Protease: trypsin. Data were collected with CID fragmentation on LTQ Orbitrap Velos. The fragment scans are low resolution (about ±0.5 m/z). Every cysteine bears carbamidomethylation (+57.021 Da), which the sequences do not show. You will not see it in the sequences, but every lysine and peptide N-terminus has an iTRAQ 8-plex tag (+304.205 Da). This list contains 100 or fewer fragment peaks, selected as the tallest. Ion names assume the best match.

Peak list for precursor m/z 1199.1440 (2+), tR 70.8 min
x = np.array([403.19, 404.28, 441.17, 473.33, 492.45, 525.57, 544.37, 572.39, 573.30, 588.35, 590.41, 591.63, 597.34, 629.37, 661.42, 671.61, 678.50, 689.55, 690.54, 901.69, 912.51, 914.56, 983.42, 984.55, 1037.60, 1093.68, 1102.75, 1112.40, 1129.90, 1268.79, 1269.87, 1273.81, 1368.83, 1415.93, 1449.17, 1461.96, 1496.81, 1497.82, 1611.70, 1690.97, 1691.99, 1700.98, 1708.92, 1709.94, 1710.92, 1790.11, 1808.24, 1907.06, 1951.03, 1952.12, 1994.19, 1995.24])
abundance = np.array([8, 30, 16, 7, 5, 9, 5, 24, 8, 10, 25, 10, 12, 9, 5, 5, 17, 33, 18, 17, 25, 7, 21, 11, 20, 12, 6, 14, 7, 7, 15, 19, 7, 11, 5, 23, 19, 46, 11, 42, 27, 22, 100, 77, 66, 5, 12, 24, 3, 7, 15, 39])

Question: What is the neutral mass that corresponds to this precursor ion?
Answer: 2396.273 Da, calculated as (m/z − 1.00728) × 2.

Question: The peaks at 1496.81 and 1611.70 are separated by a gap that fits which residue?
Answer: Between the peaks lies a gap of 114.89, matching aspartate (D), for which the residue mass is 115.03.

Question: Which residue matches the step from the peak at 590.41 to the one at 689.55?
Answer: A difference of 99.14 is observed; it matches valine (V), residue mass 99.07.

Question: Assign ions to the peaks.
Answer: 404.28 (b1), 473.33 (b2-H2O), 572.39 (b3-H2O), 573.30 (b3-H2O iso1), 590.41 (b3), 597.34 (y5), 661.42 (a4), 671.61 (b4-H2O), 678.50 (y6-H2O), 689.55 (b4), 690.54 (b4 iso1), 901.69 (b6), 912.51 (y8), 983.42 (y9), 984.55 (y9 iso1), 1129.90 (b8), 1268.79 (y12), 1273.81 (a10), 1496.81 (y14), 1611.70 (y15), 1708.92 (y16), 1709.94 (y16 iso1), 1790.11 (y17-H2O), 1907.06 (y18), 1994.19 (y19)

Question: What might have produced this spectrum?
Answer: VSVVPDEVATIASEVTSFSR - secure, 99%

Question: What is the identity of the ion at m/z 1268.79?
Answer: It is y12 at m/z 1268.79: the last 12 residues (ATIASEVTSFSR), charge 1+.

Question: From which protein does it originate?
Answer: FAD synthase (rCG_62600, A6J6F7, Rattus norvegicus), residues 52 to 71; number of other genes with the same peptide: 1.

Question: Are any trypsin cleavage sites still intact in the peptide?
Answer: Missed cleavages: none.

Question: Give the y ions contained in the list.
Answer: y5, y8, y9, y12, y14, y15, y16, y18 and y19.